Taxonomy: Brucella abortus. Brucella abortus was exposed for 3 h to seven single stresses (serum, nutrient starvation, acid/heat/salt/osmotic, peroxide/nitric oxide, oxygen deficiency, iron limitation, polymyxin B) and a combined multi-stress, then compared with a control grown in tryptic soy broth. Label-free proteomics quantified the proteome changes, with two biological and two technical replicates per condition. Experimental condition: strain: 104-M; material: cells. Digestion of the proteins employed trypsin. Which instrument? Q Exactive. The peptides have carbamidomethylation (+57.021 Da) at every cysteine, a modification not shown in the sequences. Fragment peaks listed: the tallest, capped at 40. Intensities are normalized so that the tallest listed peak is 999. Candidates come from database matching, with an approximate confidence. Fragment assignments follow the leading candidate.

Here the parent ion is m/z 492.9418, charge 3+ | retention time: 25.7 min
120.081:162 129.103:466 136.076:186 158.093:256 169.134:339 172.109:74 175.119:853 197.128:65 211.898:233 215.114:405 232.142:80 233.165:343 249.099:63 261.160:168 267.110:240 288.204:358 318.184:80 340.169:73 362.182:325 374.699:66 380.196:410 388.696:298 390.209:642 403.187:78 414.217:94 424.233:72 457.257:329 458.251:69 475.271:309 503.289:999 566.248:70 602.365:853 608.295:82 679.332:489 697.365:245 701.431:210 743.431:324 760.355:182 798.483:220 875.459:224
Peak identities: y1 +R at 175.119, y3 +SQ at 390.209, y4 +L at 503.289, y5 +V at 602.365, y6 +V at 701.431, y7 +P at 798.483, b3 +LYH at 414.217, b5 +HG at 608.295, b6 +A at 679.332, b6 2+ at 340.169, b7 2+ +P at 388.696, b8 +V at 875.459, y1-NH3 at 158.093, internal-PV-CO at 169.134, internal-PV at 197.128, internal-HHGA at 403.187, immonium Y at 136.076
Assignment: LYHHGAPVVLSQR
Confidence in the match: 99%
PTMs: none; Elemental formula: C67H105N21O17; Monoisotopic mass: 1475.7997 Da; Matched intensity: 54%; Cleavages seen: 8 of 12; Protein match: Uncharacterized protein (BruAb1_1798, Q57B70); Protein's organism: Brucella abortus; Residues the ladder does not order: L1-H3, H4-G5, S11-Q12